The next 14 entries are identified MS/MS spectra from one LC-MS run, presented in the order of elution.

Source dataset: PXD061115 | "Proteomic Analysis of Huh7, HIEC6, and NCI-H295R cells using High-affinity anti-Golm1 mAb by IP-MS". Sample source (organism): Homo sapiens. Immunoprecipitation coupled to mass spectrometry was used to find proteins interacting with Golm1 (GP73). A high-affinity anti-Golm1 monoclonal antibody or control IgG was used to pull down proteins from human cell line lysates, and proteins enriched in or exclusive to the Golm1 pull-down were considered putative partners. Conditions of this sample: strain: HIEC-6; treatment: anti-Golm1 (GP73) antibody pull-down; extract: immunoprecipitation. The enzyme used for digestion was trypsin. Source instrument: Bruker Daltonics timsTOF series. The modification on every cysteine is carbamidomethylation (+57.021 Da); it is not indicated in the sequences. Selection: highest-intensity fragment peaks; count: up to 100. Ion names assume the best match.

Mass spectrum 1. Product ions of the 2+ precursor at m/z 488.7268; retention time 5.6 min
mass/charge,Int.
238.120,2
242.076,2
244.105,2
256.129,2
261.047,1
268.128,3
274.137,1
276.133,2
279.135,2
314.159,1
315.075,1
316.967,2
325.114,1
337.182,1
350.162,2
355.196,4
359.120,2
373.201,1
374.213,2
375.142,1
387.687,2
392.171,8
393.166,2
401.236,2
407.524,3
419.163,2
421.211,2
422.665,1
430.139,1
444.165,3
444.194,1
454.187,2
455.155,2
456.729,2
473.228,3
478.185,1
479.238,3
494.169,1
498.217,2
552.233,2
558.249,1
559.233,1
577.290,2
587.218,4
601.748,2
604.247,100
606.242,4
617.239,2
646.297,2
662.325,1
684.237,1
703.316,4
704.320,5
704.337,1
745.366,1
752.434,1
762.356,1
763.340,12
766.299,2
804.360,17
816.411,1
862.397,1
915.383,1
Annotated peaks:
392.171,y3
604.247,y5
703.316,y6
804.360,y7
274.137,b3
373.201,b4
375.142,y3-NH3
587.218,y5-NH3
256.129,b3-H2O
355.196,b4-H2O
430.139,PDGC internal
Likeliest peptide: ATTVPDGCR (high)
Bond coverage: 4 of 8
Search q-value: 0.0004
Species: Homo sapiens
Order not shown by the fragments: A1-T2, P5-D6, G7-R9

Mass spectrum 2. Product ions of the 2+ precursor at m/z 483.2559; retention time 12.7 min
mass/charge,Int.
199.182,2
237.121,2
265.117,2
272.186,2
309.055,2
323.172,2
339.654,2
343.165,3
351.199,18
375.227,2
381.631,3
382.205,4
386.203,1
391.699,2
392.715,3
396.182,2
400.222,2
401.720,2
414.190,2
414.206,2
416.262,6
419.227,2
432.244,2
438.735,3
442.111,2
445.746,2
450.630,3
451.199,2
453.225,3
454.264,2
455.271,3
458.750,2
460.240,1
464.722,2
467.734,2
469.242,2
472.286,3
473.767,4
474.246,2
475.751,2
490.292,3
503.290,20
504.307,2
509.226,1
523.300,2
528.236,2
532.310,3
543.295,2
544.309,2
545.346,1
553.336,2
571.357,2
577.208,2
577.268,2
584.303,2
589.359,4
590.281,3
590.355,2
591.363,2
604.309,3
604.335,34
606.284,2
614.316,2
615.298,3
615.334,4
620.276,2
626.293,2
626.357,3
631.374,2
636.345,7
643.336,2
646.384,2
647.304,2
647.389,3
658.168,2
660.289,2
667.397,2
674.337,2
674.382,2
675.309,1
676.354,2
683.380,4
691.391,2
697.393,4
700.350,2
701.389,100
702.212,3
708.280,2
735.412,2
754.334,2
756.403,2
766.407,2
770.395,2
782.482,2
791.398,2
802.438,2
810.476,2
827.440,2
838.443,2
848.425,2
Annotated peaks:
416.262,y3
503.290,y4
604.335,y5
701.389,y6
351.199,y6^2+
802.438,y7
401.720,y7^2+
265.117,b2
791.398,b7
683.380,y6-H2O
392.715,y7-H2O^2+
660.289,b6-H2O
237.121,a2
474.246,p-H2O^2+
Likeliest peptide: YTPTSQLR (high)
Bond coverage: 6 of 7
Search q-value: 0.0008
Species: Homo sapiens
Order not shown by the fragments: Q6-L7

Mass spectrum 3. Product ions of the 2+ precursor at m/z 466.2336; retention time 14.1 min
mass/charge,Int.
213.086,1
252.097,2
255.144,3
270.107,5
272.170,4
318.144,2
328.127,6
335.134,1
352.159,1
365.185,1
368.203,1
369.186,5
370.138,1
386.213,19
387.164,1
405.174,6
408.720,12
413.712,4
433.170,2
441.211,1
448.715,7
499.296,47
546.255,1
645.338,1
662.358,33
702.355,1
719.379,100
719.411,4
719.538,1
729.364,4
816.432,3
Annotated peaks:
272.170,y2
386.213,y3
499.296,y4
433.170,b4
546.255,b5
255.144,y2-NH3
368.203,y3-H2O
369.186,y3-NH3
Likeliest peptide: M[Oxidation]DGLLNPR (fairly high)
Bond coverage: 3 of 7
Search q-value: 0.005
Species: Homo sapiens
Order not shown by the fragments: M1-L4, P7-R8

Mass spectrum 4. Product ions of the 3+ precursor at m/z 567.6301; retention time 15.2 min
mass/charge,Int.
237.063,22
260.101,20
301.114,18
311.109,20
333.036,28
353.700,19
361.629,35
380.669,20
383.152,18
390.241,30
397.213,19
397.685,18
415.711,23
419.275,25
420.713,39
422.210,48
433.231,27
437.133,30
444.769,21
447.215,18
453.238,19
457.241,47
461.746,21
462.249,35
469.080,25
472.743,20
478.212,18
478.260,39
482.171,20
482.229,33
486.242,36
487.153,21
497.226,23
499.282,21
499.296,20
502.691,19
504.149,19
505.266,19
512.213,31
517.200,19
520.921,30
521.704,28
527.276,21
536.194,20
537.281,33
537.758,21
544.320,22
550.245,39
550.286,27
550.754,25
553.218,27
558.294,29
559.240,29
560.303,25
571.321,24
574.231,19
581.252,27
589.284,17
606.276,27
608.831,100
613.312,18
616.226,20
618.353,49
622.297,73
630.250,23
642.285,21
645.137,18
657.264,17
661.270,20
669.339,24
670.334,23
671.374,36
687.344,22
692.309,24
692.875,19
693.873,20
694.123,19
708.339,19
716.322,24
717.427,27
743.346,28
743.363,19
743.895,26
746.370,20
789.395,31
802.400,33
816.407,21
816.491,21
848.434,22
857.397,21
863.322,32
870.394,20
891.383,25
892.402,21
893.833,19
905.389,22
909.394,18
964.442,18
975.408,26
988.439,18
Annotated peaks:
390.241,y3
505.266,y4
618.353,y5
717.427,y6
816.491,y7
560.303,y10^2+
608.831,y11^2+
692.875,y13^2+
462.249,y13^3+
Likeliest peptide: SQTPAPSSEVVLDSKR (fairly high)
Bond coverage: 8 of 15
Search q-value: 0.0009
Species: Homo sapiens
Order not shown by the fragments: S1-T3, P4-A5, S7-E9, S14-R16

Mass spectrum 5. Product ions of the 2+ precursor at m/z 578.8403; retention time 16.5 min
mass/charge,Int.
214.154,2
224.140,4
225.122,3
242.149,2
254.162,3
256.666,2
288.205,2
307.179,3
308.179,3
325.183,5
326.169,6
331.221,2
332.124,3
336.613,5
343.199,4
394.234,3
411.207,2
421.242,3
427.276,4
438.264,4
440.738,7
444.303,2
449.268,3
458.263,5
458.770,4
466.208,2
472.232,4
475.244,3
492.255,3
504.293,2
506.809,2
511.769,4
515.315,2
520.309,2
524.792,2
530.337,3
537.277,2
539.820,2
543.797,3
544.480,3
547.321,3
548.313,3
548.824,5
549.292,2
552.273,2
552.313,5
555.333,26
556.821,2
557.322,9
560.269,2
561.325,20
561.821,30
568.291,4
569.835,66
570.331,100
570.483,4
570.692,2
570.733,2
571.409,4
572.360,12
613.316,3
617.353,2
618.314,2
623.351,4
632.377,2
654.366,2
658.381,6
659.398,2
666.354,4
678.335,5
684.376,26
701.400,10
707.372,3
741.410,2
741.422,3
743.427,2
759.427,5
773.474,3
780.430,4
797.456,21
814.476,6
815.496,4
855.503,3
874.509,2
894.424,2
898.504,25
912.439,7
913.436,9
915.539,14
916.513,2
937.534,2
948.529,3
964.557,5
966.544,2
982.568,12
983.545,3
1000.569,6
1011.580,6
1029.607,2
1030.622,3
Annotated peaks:
331.221,y2
444.303,y3
572.360,y4
701.400,y5
814.476,y6
915.539,y7
242.149,b2
343.199,b3
982.568,b8
427.276,y3-NH3
555.333,y4-NH3
684.376,y5-NH3
797.456,y6-NH3
898.504,y7-NH3
449.268,y7-H2O^2+
1011.580,y8-NH3
224.140,b2-H2O
225.122,b2-NH3
325.183,b3-H2O
326.169,b3-NH3
438.264,b4-H2O
568.291,b5-NH3
964.557,b8-H2O
214.154,a2
569.835,p-H2O^2+
570.331,p-NH3^2+
Likeliest peptide: QLTLEQLRR (high)
Bond coverage: 7 of 8
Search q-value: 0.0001
Species: Homo sapiens
Order not shown by the fragments: Q1-L2

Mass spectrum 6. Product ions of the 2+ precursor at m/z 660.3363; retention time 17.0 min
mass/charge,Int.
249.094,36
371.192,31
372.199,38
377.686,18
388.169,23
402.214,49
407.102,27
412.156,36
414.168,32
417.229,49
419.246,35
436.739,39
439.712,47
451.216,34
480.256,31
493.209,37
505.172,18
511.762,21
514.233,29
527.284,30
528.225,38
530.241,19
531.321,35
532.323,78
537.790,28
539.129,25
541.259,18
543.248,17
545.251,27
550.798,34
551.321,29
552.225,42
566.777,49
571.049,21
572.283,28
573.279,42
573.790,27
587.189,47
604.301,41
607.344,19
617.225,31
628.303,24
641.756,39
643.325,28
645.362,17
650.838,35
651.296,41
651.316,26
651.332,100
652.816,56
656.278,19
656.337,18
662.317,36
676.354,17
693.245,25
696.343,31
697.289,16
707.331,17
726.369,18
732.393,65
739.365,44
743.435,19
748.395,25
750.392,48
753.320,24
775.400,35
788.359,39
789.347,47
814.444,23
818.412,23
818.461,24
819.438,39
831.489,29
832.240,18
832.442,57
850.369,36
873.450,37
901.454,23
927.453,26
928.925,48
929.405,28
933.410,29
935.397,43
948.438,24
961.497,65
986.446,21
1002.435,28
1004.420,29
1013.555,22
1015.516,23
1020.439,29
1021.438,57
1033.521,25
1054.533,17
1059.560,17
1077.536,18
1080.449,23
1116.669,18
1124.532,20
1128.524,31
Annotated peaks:
419.246,y3
532.323,y4
748.395,y6
819.438,y7
572.283,b5
788.359,b7
901.454,b8
451.216,b8^2+
573.279,b10^2+
402.214,y3-NH3
1128.524,b10-NH3
372.199,a3
651.332,p-H2O^2+
Likeliest peptide: NRETASELLMR (fairly high)
Bond coverage: 5 of 10
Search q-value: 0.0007
Species: Homo sapiens
Order not shown by the fragments: N1-T4, S6-E7, L9-M10

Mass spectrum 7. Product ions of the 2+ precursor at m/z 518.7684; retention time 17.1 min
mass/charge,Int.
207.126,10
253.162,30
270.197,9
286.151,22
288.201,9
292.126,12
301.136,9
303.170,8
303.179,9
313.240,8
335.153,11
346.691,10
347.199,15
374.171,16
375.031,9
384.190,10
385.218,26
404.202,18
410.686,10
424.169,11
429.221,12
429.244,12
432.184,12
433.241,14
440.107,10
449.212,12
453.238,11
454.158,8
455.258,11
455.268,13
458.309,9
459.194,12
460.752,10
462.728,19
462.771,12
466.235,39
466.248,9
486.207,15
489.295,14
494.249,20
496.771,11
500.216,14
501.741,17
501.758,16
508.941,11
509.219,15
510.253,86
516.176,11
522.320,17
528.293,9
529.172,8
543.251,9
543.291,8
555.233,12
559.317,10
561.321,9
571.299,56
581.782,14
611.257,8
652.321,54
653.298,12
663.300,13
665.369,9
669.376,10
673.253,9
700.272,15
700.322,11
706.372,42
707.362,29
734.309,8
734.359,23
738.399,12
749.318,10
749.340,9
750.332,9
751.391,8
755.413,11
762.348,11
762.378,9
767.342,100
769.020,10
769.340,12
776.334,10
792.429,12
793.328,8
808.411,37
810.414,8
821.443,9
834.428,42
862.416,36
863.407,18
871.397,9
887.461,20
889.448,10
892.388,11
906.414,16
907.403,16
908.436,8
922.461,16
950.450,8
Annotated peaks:
303.179,y2
466.235,y3
652.321,y4
767.342,y5
270.197,b2
385.218,b3
571.299,b4
286.151,b4^2+
734.359,b5
862.416,b6
449.212,y3-NH3
749.340,y5-H2O
750.332,y5-NH3
906.414,y6-NH3
253.162,b2-NH3
834.428,a6
510.253,p-NH3^2+
Likeliest peptide: IRDWYQR (high)
Bond coverage: 5 of 6
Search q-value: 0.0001
Order not shown by the fragments: I1-R2

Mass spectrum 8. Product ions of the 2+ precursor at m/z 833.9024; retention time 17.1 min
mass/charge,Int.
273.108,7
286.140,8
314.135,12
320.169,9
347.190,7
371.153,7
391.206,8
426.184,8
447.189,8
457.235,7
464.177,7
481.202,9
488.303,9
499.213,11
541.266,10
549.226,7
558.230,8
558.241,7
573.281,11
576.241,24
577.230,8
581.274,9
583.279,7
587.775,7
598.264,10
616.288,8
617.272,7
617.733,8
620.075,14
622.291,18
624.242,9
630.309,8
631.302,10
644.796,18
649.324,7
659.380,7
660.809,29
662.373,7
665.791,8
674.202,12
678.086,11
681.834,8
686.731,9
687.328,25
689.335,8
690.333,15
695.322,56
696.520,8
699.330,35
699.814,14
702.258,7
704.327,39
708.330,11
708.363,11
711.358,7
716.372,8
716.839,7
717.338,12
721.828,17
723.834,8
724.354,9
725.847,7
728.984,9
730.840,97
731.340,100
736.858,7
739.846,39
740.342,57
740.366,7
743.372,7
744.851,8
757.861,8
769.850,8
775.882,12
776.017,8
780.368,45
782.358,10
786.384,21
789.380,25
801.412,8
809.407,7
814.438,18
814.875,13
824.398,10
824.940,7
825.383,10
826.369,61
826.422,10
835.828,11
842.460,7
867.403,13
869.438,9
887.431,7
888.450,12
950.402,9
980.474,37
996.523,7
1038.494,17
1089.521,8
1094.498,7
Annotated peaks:
347.190,y4
573.281,y6
630.309,y7
687.328,y8
887.431,y10
320.169,b2
391.206,b3
622.291,b6
780.368,b8
867.403,b9
980.474,b10
1094.498,b12
660.809,b14^2+
704.327,b15^2+
739.846,b16^2+
789.380,b17^2+
869.438,y10-H2O
587.775,b13-NH3^2+
695.322,b15-H2O^2+
730.840,b16-H2O^2+
731.340,b16-NH3^2+
825.383,p-NH3^2+
314.135,PES internal
371.153,GPES internal
740.342,b16^2+ isotope
Likeliest peptide: RYASGSSASLGGPESAVA (high)
Bond coverage: 12 of 17
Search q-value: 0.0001
Species: Homo sapiens
Order not shown by the fragments: R1-Y2, S4-S6, S7-A8, P13-E14

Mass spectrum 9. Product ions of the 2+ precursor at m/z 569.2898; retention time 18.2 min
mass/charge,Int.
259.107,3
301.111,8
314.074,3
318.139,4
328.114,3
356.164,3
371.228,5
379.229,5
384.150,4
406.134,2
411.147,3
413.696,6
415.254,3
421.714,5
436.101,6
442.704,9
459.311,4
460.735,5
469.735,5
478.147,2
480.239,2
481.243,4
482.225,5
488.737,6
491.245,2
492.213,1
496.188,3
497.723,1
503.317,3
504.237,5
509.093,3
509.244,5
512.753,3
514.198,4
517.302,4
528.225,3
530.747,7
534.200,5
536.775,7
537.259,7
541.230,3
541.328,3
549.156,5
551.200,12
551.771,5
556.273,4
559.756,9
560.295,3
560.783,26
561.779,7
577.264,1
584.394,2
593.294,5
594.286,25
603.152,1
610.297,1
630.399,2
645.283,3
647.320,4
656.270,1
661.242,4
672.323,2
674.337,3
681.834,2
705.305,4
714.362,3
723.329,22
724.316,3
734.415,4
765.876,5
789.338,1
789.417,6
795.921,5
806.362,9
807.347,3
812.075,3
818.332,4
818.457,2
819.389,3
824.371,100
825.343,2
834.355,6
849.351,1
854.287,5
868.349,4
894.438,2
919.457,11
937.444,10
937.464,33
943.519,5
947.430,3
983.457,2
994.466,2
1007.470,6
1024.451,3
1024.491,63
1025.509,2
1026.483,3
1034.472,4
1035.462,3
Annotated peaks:
480.239,y4
594.286,y5
723.329,y6
824.371,y7
937.464,y8
1024.491,y9
512.753,y9^2+
415.254,b4
577.264,y5-NH3
806.362,y7-H2O
807.347,y7-NH3
919.457,y8-H2O
1007.470,y9-NH3
504.237,y9-NH3^2+
560.295,p-H2O^2+
560.783,p-NH3^2+
301.111,ENG internal
Likeliest peptide: LSITENGEFK (high)
Bond coverage: 6 of 9
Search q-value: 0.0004
Species: Homo sapiens
Order not shown by the fragments: G7-K10

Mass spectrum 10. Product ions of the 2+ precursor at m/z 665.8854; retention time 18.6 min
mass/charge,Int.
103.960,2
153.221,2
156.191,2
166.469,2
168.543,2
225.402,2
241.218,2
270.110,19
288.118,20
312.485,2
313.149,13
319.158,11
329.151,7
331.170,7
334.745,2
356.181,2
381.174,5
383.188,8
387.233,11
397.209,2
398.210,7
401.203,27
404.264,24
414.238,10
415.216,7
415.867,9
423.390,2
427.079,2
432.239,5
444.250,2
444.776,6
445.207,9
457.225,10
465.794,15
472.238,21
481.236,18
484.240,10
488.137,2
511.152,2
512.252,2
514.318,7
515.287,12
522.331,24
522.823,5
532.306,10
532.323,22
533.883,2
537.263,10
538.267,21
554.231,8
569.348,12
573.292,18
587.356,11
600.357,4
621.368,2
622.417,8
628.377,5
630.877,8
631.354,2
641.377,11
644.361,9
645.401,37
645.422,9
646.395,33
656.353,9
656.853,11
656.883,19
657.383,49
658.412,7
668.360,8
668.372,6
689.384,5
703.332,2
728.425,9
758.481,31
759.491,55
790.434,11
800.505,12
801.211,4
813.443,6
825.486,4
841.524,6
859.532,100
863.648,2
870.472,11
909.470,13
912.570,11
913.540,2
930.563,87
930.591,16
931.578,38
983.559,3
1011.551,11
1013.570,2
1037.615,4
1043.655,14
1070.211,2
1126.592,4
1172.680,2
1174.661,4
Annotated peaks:
404.264,y3
532.323,y4
645.401,y5
758.481,y6
859.532,y7
930.563,y8
465.794,y8^2+
1043.655,y9
522.331,y9^2+
1172.680,y10
288.118,b3
401.203,b4
472.238,b5
573.292,b6
387.233,y3-NH3
514.318,y4-H2O
515.287,y4-NH3
628.377,y5-NH3
841.524,y7-H2O
912.570,y8-H2O
913.540,y8-NH3
621.368,y11-H2O^2+
270.110,b3-H2O
383.188,b4-H2O
668.360,b7-H2O
1011.551,b10-NH3
656.883,p-H2O^2+
657.383,p-NH3^2+
415.216,ELAT internal
Likeliest peptide: ASELATLIQTKR (high)
Bond coverage: 8 of 11
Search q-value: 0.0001
Species: Homo sapiens
Order not shown by the fragments: A1-S2, T10-R12

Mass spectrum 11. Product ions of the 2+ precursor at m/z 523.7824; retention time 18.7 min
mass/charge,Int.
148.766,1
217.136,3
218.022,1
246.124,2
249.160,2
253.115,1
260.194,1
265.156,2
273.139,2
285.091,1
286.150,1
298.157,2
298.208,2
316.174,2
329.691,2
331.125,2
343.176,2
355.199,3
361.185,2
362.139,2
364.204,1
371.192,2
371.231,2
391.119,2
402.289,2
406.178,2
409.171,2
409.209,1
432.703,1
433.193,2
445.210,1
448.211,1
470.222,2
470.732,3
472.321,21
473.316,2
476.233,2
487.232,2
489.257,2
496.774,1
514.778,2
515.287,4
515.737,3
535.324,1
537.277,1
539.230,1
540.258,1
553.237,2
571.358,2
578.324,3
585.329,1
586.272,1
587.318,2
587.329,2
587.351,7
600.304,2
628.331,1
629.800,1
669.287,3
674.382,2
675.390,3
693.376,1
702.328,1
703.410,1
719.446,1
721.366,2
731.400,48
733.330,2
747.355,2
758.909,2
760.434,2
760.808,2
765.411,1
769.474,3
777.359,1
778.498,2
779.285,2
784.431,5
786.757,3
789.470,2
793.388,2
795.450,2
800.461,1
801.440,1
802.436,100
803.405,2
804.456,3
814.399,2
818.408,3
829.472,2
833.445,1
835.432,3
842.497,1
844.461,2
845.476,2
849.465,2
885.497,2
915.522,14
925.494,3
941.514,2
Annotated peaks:
472.321,y4
587.351,y5
674.382,y6
731.400,y7
802.436,y8
915.522,y9
316.174,b3
784.431,y8-H2O
298.157,b3-H2O
217.136,a2
514.778,p-H2O^2+
331.125,AGSD internal
Likeliest peptide: MLAGSDAIIR (high)
Bond coverage: 6 of 9
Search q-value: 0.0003
Species: Homo sapiens
Order not shown by the fragments: A7-R10

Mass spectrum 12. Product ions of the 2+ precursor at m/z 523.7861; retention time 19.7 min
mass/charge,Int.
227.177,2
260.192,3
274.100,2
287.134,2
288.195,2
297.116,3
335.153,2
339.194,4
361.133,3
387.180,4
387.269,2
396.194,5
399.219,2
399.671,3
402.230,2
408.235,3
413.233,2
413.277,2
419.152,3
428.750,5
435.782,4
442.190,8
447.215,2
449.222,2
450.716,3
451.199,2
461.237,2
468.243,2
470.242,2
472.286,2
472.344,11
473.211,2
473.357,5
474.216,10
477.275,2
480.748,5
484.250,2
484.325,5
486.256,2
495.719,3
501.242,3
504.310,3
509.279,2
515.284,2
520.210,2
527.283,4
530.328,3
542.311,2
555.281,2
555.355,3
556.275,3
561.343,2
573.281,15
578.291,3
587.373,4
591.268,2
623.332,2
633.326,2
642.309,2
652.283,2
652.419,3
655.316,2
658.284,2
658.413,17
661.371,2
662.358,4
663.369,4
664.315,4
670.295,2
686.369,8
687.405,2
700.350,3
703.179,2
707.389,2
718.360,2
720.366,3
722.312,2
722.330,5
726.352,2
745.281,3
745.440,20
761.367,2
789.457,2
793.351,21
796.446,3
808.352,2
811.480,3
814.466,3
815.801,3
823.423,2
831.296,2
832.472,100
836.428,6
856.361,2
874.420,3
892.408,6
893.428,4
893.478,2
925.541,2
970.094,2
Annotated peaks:
472.344,y4
587.373,y5
658.413,y6
745.440,y7
832.472,y8
814.466,y8-H2O
442.190,b5-H2O
670.295,b7-H2O
274.100,SAD internal
361.133,SSAD internal
399.219,ADLV internal
Likeliest peptide: DVSSADLVIK (high)
Bond coverage: 5 of 9
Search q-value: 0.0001
Species: Homo sapiens
Order not shown by the fragments: D1-V2, L7-K10

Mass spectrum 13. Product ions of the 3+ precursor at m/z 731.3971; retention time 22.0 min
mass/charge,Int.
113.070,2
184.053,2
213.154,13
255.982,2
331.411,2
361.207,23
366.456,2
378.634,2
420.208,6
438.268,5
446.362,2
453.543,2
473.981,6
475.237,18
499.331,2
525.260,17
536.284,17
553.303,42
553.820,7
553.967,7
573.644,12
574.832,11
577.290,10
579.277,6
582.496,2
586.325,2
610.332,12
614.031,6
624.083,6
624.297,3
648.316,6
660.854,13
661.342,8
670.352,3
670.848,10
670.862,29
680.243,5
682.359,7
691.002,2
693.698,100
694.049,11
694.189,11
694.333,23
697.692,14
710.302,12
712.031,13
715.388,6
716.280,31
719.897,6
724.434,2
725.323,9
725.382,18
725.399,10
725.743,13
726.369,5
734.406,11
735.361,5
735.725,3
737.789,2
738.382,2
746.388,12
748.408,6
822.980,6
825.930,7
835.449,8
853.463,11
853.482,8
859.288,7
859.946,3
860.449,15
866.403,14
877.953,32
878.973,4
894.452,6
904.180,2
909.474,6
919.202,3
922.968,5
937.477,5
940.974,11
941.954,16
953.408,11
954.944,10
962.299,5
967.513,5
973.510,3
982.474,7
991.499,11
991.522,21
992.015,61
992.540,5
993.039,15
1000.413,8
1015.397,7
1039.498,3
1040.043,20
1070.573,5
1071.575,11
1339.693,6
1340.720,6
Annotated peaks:
361.207,y3
973.510,y8
1070.573,y9
1339.693,y12
670.352,y12^2+
734.406,y13^2+
877.953,y16^2+
991.522,y19^2+
1040.043,y20^2+
693.698,y20^3+
438.268,b5
725.382,b8
853.482,b9
610.332,b13^2+
859.946,b17^2+
661.342,y12-H2O^2+
825.930,y15-NH3^2+
835.449,b9-H2O
553.303,b12-NH3^2+
725.399,p-H2O^3+
Likeliest peptide: IPGGLSEAKPATPEIQEIVDK (high)
Bond coverage: 9 of 20
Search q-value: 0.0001
Species: Homo sapiens
Order not shown by the fragments: G3-L5, S6-A8, P10-T12, E14-E17, V19-K21

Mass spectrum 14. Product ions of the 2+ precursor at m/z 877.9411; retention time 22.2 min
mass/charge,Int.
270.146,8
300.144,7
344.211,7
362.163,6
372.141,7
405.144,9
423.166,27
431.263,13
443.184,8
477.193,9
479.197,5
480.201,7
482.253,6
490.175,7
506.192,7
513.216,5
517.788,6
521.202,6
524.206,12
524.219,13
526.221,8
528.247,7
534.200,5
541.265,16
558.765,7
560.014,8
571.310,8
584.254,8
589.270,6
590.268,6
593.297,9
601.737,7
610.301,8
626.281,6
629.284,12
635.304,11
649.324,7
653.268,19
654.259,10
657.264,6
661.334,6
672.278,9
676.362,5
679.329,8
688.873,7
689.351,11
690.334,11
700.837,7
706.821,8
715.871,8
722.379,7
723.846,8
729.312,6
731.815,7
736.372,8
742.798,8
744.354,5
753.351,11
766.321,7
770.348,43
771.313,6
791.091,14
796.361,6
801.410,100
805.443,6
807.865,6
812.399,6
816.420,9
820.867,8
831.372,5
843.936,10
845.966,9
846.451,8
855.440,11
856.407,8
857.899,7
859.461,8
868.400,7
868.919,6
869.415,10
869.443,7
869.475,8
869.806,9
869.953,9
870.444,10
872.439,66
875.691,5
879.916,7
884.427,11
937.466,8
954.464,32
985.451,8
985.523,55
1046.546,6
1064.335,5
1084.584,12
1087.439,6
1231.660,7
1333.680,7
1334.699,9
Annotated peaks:
431.263,y4
801.410,y8
872.439,y9
985.523,y10
1084.584,y11
1231.660,y12
423.166,b3
524.219,b4
770.348,b6
954.464,b8
722.379,y14-NH3^2+
653.268,b5-H2O
654.259,b5-NH3
868.919,p-H2O^2+
869.415,p-NH3^2+
Likeliest peptide: FM[Oxidation]QTFVLAPEGSVANK (fairly high)
Bond coverage: 7 of 15
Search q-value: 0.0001
Species: Homo sapiens
Order not shown by the fragments: F1-Q3, P9-S12, V13-K16